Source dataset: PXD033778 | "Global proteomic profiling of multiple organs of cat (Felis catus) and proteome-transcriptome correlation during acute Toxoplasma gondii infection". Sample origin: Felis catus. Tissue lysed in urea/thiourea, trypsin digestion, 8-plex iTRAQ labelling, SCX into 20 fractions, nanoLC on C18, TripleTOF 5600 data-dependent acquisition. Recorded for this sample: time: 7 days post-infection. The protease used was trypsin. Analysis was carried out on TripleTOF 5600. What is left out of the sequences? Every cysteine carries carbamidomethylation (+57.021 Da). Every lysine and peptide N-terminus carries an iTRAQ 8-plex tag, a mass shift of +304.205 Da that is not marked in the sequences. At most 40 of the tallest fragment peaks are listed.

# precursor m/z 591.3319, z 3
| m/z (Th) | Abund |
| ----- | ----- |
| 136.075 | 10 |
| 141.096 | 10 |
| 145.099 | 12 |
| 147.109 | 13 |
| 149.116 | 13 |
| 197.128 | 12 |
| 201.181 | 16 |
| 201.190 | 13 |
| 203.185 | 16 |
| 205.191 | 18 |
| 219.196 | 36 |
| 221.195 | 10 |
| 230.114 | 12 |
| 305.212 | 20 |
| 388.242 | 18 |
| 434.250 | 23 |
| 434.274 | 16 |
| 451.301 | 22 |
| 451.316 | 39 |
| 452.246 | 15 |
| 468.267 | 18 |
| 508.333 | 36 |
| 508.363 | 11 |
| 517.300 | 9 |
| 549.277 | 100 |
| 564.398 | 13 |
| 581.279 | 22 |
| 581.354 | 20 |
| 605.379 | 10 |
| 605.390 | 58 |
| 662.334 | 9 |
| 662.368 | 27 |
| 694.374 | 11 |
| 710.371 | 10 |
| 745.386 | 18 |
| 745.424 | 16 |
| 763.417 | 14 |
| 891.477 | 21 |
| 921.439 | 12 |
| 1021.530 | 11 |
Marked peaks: y1 at 451.316, y2 at 508.333, y3 at 605.390, b1 at 434.250, b2 at 549.277, b3 at 662.368, b4 at 763.417, b5 at 891.477, internal TQ at 230.114, tag ion at 305.212
Rank 1: EDITQEFPGK
Confidence in the match: strong
PTMs: only the fixed ones
Molecular formula: C65[13C]14H126N18[15N]2O25
Theoretical neutral mass: 1770.9613 Da
Mass error: +7.1 ppm
Intensity explained: 44%
Bond coverage: 8 of 9
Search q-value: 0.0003
Protein's organism: Felis catus
Order taken from the database: E6-F7